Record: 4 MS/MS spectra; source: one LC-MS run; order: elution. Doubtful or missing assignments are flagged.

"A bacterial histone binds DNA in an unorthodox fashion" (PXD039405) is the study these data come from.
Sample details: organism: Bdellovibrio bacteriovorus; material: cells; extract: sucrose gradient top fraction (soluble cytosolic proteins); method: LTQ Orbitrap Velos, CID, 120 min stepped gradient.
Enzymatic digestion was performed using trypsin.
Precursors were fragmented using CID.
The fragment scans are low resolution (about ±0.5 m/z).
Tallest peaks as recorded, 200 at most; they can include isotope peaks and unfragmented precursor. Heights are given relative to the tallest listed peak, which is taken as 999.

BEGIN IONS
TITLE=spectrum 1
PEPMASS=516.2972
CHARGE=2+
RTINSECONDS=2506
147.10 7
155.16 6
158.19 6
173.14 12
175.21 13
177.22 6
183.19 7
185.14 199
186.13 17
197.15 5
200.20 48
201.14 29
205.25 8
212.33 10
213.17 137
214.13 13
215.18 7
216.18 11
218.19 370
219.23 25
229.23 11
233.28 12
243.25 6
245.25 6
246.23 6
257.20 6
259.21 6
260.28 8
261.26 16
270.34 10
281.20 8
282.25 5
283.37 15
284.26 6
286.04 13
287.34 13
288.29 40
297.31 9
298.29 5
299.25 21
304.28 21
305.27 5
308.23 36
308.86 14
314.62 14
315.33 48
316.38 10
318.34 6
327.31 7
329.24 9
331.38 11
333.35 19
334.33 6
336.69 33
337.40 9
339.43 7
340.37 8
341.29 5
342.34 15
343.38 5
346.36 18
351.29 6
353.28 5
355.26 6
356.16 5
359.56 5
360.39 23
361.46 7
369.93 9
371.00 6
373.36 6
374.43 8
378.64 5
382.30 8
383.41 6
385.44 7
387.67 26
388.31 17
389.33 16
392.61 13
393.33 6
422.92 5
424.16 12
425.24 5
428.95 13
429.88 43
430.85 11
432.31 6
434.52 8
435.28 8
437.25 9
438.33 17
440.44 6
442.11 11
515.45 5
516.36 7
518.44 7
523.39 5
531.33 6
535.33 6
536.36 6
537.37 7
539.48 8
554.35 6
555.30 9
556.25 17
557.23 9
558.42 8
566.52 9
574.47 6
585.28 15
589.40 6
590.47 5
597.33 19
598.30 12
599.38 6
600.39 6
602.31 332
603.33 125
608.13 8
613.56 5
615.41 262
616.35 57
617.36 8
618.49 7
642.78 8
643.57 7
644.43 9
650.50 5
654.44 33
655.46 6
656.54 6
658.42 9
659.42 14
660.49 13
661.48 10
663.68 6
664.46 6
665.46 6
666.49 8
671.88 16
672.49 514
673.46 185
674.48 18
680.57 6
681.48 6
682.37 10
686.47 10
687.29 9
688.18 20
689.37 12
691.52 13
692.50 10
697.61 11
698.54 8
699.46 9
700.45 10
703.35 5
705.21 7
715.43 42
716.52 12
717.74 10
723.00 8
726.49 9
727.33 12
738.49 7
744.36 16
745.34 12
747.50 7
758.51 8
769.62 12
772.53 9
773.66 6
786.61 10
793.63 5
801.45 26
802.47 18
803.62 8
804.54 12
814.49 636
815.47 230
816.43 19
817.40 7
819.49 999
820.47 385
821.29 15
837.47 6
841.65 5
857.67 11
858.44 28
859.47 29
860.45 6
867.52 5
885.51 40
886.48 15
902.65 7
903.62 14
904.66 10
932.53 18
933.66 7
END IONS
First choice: VIFGPK[Carbamidomethyl]DAK [0.70] or other [0.30]
Fragment matches: {"185.14": "a2", "200.20": "y2-H2O", "213.17": "b2", "218.19": "y2", "299.25": "y5-H2O++", "308.23": "y5++", "315.33": "y3-H2O", "336.69": "y6++", "360.39": "b3", "361.46": "b3 isotope", "615.41": "y5", "616.35": "y5 isotope", "654.44": "y6-H2O", "655.46": "y6-H2O isotope", "672.49": "y6", "673.46": "y6 isotope", "801.45": "y7-H2O", "814.49": "b7", "815.47": "b7 isotope", "819.49": "y7", "820.47": "y7 isotope", "885.51": "b8", "886.48": "b8 isotope"}

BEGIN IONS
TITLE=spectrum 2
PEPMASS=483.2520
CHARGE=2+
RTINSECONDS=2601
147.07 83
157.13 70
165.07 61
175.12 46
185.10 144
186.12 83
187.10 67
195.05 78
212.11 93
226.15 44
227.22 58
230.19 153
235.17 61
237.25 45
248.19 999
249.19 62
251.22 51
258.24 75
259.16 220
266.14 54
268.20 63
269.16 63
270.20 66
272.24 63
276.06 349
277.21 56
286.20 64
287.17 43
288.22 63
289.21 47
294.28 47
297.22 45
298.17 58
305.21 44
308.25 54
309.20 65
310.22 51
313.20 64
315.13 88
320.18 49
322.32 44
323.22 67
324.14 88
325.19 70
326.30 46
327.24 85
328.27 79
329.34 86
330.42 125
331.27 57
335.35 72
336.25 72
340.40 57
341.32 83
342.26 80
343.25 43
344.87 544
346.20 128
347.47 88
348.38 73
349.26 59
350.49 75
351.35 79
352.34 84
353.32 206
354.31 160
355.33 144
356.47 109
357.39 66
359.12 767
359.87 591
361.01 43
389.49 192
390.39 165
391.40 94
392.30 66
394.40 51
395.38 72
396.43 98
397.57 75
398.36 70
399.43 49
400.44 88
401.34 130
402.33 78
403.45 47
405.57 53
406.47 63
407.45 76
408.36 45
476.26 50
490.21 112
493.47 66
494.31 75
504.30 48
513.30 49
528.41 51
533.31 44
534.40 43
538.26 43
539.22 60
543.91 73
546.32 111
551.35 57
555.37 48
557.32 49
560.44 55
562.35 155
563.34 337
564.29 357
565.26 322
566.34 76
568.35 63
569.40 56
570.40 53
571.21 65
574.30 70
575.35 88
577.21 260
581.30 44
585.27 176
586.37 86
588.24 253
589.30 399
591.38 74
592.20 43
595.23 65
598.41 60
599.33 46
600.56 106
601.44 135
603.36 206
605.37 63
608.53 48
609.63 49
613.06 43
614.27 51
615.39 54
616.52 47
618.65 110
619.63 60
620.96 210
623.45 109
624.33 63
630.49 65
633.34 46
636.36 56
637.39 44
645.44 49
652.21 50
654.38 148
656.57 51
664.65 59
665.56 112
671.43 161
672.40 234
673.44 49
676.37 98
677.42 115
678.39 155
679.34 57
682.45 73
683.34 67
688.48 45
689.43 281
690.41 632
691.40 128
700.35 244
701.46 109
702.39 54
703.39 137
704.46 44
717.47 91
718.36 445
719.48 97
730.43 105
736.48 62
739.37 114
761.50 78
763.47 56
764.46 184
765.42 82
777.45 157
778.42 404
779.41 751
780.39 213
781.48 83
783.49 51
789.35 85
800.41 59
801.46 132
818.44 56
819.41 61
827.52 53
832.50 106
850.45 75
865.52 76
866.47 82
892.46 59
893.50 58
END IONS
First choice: M[Oxidation]QTIIN[Deamidated]TK [0.99]
Mods: oxidation on M1 and deamidation on N6 | Molecular formula: C40H72N10O15S | Theoretical neutral mass: 964.4899 Da | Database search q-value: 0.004
Fragment matches: {"147.07": "y1", "248.19": "y2", "259.16": "b2-NH3", "276.06": "b2", "346.20": "y3-NH3 or y6++", "359.12": "b3-H2O", "476.26": "y4", "490.21": "b4", "585.27": "b5-H2O", "586.37": "b5-H2O isotope", "589.30": "y5", "603.36": "b5", "672.40": "y6-H2O", "690.41": "y6", "691.40": "y6 isotope", "700.35": "b6-H2O", "701.46": "b6-H2O isotope", "718.36": "b6", "719.48": "b6 isotope", "801.46": "y7-NH3 or b7-H2O", "818.44": "y7", "819.41": "b7"}

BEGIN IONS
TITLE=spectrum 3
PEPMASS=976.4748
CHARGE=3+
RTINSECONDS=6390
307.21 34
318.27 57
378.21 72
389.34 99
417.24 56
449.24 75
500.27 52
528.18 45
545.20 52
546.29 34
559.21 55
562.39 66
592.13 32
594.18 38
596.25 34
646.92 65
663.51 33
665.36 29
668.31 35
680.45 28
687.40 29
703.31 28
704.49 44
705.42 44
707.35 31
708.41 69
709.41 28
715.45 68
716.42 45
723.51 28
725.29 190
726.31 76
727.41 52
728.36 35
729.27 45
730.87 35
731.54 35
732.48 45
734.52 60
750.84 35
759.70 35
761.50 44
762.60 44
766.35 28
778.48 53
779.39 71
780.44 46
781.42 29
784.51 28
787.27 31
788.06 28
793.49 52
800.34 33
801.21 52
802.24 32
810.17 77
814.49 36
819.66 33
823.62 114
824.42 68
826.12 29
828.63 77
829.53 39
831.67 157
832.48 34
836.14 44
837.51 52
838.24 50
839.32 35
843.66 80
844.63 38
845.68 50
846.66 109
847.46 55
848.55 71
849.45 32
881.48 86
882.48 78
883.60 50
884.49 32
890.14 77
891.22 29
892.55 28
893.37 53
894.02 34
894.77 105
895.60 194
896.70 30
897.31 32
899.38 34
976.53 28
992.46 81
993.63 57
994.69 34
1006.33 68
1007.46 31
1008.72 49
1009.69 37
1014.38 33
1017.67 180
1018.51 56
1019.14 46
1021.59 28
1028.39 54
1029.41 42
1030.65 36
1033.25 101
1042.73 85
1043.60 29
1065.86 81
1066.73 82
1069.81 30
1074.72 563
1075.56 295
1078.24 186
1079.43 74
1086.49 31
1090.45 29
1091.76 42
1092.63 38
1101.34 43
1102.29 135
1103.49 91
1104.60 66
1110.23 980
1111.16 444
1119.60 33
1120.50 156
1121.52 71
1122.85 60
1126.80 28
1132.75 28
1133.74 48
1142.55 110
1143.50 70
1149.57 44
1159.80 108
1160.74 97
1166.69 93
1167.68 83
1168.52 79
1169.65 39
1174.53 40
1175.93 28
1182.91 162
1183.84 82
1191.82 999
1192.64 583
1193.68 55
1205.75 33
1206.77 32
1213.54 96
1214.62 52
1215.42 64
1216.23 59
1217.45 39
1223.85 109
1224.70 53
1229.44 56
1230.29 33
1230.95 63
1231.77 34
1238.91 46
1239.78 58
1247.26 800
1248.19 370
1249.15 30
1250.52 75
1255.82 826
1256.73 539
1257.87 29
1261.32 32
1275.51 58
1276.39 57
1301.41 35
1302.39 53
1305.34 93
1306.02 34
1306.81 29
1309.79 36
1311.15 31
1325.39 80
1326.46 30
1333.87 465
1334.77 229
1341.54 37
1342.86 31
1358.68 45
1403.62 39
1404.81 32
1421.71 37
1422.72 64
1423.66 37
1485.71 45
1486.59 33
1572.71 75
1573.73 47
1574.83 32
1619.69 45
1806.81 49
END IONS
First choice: LFGVQYANVQPHSGSQANM[Oxidation]GVYLAAC[Carbamidomethyl]K picked at isotope +1 [0.95]
Mods: oxidation on M19 and carbamidomethylation on C26 | Molecular formula: C128H196N36O39S2 | Theoretical neutral mass: 2925.3902 Da | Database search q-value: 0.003
Fragment matches: {"318.27": "b3", "378.21": "y3", "417.24": "b4", "449.24": "y4", "725.29": "y6", "726.31": "y6 isotope", "779.39": "b7", "780.44": "b7 isotope", "881.48": "y8", "893.37": "b8", "894.77": "y17-H2O++", "992.46": "b9", "993.63": "b9 isotope", "1017.67": "y19++", "1028.39": "y9", "1029.41": "y9 isotope", "1074.72": "y20++", "1110.23": "y21++", "1120.50": "b10", "1121.52": "b10 isotope", "1142.55": "y10", "1143.50": "y10 isotope", "1191.82": "y22++", "1213.54": "y11", "1214.62": "y11 isotope", "1255.82": "y23++", "1305.34": "y24++", "1333.87": "y25++", "1341.54": "y12", "1485.71": "y14", "1486.59": "y14 isotope", "1572.71": "y15", "1573.73": "y15 isotope", "1806.81": "y17"}

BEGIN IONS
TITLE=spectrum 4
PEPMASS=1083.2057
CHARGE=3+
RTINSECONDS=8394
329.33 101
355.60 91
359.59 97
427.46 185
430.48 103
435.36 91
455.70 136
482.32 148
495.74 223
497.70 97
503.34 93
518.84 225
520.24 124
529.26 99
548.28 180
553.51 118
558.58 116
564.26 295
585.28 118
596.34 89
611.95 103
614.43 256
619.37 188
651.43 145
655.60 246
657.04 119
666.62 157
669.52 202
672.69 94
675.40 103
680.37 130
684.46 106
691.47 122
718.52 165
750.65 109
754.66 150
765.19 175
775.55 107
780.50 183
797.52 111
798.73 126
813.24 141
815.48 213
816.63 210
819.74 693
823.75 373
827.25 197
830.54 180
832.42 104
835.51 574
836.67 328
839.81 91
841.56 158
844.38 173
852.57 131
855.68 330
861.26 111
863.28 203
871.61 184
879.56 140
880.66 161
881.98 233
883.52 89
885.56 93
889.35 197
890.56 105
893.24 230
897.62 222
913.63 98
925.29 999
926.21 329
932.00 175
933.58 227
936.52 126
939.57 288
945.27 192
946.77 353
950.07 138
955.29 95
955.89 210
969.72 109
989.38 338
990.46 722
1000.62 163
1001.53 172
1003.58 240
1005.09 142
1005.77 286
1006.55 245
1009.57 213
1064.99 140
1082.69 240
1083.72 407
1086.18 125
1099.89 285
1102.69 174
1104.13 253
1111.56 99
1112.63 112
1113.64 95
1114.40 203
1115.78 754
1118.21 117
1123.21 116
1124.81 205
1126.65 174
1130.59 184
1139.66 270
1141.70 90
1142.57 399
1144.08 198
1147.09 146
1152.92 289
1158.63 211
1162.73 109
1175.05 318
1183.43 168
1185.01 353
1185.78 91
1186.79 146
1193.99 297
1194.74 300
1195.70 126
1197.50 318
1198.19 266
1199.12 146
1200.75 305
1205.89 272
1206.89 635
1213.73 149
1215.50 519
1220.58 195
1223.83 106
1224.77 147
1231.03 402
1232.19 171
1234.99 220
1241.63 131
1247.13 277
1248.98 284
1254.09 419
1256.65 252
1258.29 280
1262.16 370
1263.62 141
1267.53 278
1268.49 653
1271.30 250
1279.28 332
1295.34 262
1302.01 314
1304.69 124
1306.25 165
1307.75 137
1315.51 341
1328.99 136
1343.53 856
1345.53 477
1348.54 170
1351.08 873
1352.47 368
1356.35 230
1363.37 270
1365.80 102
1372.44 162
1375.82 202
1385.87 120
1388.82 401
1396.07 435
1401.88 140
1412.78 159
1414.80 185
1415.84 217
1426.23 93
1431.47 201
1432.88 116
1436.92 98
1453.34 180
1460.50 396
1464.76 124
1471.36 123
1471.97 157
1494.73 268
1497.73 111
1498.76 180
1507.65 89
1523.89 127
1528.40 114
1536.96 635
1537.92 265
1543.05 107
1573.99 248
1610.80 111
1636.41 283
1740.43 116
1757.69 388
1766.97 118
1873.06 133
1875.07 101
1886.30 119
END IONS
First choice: LHMDN[Deamidated]GGQM[Oxidation]LVTLAGAMSTAELGLSLAEMIR [0.45] or LHM[Oxidation]DN[Deamidated]GGQMLVTLAGAMSTAELGLSLAEMIR [0.25] or LHMDN[Deamidated]GGQMLVTLAGAM[Oxidation]STAELGLSLAEMIR [0.15] or other [0.15]
These differ only in where the modification sits.
Fragment matches (best match): {"548.28": "y4", "619.37": "y5", "879.56": "b17++", "989.38": "y9", "1001.53": "b9", "1102.69": "y10", "1114.40": "b10", "1158.63": "b23++", "1197.50": "y23++", "1215.50": "b24++", "1315.51": "b26++", "1351.08": "b27++", "1498.76": "b14", "1757.69": "b17"}